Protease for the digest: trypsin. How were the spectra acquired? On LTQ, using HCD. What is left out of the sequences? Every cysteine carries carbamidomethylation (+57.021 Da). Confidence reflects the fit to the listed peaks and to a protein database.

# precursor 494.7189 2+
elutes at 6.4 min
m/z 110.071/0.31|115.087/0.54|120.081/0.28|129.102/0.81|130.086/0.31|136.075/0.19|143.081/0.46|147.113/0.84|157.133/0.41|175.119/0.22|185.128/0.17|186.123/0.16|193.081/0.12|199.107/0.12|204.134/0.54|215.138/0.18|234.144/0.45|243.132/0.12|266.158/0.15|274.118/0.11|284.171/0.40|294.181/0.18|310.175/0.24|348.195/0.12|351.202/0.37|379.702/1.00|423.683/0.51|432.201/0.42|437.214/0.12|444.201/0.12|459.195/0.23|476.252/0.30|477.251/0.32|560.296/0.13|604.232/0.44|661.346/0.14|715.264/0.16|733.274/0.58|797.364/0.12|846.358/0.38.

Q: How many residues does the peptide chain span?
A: A total of 8 residues.

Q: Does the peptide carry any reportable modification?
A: No, none.

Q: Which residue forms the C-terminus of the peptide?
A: Lysine (K).

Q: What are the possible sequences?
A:
#1 AALECCHK (99%)

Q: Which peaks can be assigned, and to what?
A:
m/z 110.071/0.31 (imm(H))|115.087/0.54 (a2)|120.081/0.28 (?)|129.102/0.81 (y1-H2O)|130.086/0.31 (y1-NH3)|136.075/0.19 (?)|143.081/0.46 (b2)|147.113/0.84 (y1)|157.133/0.41 (AL-CO internal)|175.119/0.22 (?)|185.128/0.17 (AL internal)|186.123/0.16 (?)|193.081/0.12 (?)|199.107/0.12 (?)|204.134/0.54 (?)|215.138/0.18 (LE-CO internal)|234.144/0.45 (?)|243.132/0.12 (LE internal)|266.158/0.15 (?)|274.118/0.11 (?)|284.171/0.40 (y2)|294.181/0.18 (?)|310.175/0.24 (?)|348.195/0.12 (?)|351.202/0.37 (?)|379.702/1.00 (?)|423.683/0.51 (y6 2+)|432.201/0.42 (?)|437.214/0.12 (?)|444.201/0.12 (y3)|459.195/0.23 (?)|476.252/0.30 (?)|477.251/0.32 (?)|560.296/0.13 (?)|604.232/0.44 (y4)|661.346/0.14 (?)|715.264/0.16 (y5-H2O)|733.274/0.58 (y5)|797.364/0.12 (?)|846.358/0.38 (y6).

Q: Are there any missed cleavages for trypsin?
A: Zero missed sites.